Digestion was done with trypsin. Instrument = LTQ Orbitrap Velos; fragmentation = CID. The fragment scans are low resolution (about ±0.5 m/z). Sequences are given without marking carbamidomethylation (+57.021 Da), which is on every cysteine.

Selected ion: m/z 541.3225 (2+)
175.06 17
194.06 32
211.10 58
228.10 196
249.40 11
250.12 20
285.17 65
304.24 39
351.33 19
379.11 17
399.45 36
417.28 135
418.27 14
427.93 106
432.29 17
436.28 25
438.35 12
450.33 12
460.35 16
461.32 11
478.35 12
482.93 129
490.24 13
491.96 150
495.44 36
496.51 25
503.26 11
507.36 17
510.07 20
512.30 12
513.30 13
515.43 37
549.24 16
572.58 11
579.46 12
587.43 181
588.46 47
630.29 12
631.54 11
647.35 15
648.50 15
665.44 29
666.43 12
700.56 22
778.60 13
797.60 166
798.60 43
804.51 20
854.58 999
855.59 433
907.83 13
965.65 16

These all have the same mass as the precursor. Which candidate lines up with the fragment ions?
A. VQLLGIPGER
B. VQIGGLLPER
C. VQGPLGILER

C: VQGPLGILER.

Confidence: 99%
Explained peaks:
  854.58 y(8)
  855.59 y(8) 13C
  228.10 b(2)
  587.43 y(5)
  797.60 y(7)
  491.96 y(9) 2+
  417.28 y(3)
  482.93 y(9)-H2O 2+
  427.93 y(8) 2+
  285.17 b(3)
  211.10 b(2)-NH3
  588.46 y(5) 13C
  798.60 y(7) 13C
  304.24 y(2)
  495.44 b(5)
  665.44 b(7)
  700.56 y(6)
  418.27 y(3) 13C
  666.43 b(7) 13C